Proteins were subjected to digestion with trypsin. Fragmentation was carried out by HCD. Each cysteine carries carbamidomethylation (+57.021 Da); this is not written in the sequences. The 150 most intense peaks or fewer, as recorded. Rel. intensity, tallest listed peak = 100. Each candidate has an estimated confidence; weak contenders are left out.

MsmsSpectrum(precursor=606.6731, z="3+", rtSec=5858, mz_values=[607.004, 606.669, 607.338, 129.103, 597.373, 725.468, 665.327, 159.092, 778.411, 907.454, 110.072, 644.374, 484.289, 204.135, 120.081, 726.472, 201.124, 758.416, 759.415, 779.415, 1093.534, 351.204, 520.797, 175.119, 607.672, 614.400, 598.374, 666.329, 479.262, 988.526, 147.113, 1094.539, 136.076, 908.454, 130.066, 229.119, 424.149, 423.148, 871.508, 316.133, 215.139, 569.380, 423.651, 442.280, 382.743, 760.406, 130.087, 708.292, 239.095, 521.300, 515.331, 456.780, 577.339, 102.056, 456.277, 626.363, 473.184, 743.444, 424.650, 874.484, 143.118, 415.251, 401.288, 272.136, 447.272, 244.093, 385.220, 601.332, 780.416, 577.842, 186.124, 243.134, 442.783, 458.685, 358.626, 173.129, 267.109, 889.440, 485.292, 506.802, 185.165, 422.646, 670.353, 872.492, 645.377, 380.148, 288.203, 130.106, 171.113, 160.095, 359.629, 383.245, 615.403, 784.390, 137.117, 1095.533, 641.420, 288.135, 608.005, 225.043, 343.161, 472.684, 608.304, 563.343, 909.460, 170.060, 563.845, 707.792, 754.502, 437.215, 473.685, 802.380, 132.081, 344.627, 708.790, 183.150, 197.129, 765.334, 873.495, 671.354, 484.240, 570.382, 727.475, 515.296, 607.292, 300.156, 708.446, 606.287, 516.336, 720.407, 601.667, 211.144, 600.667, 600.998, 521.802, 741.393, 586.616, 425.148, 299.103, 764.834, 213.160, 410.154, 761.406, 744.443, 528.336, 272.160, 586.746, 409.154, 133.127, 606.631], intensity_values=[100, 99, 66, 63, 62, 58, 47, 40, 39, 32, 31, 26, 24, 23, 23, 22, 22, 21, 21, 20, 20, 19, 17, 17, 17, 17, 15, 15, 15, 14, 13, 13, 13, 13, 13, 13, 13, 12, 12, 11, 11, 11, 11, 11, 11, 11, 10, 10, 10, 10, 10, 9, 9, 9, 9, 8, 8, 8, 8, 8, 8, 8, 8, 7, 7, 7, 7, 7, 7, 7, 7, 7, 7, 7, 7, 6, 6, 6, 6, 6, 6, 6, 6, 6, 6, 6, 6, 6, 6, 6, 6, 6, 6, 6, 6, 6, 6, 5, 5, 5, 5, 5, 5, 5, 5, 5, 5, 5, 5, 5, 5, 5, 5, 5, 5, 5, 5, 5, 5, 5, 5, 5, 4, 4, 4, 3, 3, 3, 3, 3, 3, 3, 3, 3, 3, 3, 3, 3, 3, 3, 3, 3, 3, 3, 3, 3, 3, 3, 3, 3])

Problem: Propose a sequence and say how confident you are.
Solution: RDIVLKWELGEGAFGK, probability 99%

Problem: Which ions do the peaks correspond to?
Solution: 102.06: immonium E, 120.08: immonium F, 129.10: y1-H2O, 130.09: y1-NH3, 130.11: y1-H2O M+1, 143.12: LG-CO internal, 147.11: y1, 159.09: immonium W, 160.10: immonium W M+1, 171.11: LG internal, 185.17: IV-CO internal, 186.12: y2-H2O, 201.12: DI-CO internal, 204.14: y2, 213.16: IV internal, 215.14: EL-CO internal, 229.12: DI internal, 243.13: EL internal, 244.09: GEG internal, 272.14: b2, 300.16: ELG internal, 351.20: y3, 385.22: b3, 447.27: b7-H2O^2, 456.28: b7^2, 456.78: b7^2 M+1, 479.26: y5, 484.29: b4, 485.29: b4 M+1, 520.80: b8^2, 521.30: b8^2 M+1, 521.80: b8^2 M+2, 569.38: a5, 570.38: a5 M+1, 577.34: b9^2, 577.84: b9^2 M+1, 597.37: b5, 598.37: b5 M+1, 600.67: parent-H2O^3, 601.00: parent-H2O^3 M+1, 606.67: parent^3, 607.00: parent^3 M+1, 607.34: parent^3 M+2, 607.67: parent^3 M+3, 608.30: y6, 665.33: y7, 666.33: y7 M+1, 708.45: b6-NH3, 725.47: b6, 726.47: b6 M+1, 727.48: b6 M+2, 760.41: y8-H2O, 761.41: y8-H2O M+1, 778.41: y8, 779.42: y8 M+1, 780.42: y8 M+2, 889.44: y9-H2O, 907.45: y9, 908.45: y9 M+1, 909.46: y9 M+2, 1093.53: y10, 1094.54: y10 M+1, 1095.53: y10 M+2

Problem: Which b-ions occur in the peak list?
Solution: b2, b3, b4, b5, b6, b7, b8 and b9.

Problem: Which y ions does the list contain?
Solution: y1, y2, y3, y5, y6, y7, y8, y9 and y10.

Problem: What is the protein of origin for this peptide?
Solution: High affinity nerve growth factor receptor (NTRK1, P04629), residues 508 to 523.